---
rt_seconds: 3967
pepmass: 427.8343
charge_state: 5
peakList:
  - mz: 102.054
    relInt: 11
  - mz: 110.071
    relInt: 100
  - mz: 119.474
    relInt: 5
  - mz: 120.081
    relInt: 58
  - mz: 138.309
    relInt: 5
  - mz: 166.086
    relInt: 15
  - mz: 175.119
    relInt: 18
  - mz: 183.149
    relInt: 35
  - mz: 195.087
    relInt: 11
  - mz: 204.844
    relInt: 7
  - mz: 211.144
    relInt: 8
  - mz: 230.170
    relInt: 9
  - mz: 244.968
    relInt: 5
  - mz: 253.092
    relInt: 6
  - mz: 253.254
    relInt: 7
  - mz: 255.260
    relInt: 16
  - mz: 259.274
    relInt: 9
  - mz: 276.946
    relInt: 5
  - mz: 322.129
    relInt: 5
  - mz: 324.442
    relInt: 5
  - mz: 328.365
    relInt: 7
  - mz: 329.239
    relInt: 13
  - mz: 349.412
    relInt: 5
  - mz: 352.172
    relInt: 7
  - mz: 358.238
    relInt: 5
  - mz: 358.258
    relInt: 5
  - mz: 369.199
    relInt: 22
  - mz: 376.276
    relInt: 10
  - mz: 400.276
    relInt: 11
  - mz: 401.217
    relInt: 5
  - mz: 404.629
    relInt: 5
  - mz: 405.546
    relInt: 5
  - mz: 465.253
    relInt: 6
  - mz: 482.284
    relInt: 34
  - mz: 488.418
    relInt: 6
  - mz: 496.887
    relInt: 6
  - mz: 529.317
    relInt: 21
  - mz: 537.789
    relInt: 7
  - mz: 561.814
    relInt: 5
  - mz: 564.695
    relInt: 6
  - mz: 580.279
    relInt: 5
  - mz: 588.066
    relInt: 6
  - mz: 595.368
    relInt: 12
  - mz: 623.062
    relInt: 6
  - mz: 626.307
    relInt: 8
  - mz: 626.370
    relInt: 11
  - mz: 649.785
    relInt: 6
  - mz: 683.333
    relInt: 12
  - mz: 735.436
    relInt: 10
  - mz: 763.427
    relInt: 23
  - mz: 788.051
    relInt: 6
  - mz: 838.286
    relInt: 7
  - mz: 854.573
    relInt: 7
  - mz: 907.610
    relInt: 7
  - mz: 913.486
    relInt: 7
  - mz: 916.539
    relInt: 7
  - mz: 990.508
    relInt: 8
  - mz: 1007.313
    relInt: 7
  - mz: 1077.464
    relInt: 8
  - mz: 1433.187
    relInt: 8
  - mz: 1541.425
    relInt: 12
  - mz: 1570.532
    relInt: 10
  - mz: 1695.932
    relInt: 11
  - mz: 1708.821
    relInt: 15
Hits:
#1 [TMT6plex]-VAEPHHDAPLM[Oxidation]PIIGHR 75%
#2 [TMT6plex]-VAEPHHDAP[Oxidation]LMPIIGHR 10%
#3 [TMT6plex]-VAEPHHDAPLMP[Oxidation]IIGHR 10%
The doubt is over which residue is modified.
Precursor neutral mass: 2134.135 Da
Identified fragments (first sequence):
110.071 Imm-H
482.284 y4
763.427 b5
369.199 y3
529.317 b3
175.119 y1
329.239 b1
595.368 y5
400.276 b2
102.054 Imm-E
626.370 b4
735.436 a5
230.170 cleaved tag
352.172 y3-NH3
465.253 y4-NH3

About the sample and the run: The sample material stems from Mytilus galloprovincialis. Proteins were subjected to digestion with trypsin. Instrument of acquisition: LTQ Orbitrap Elite.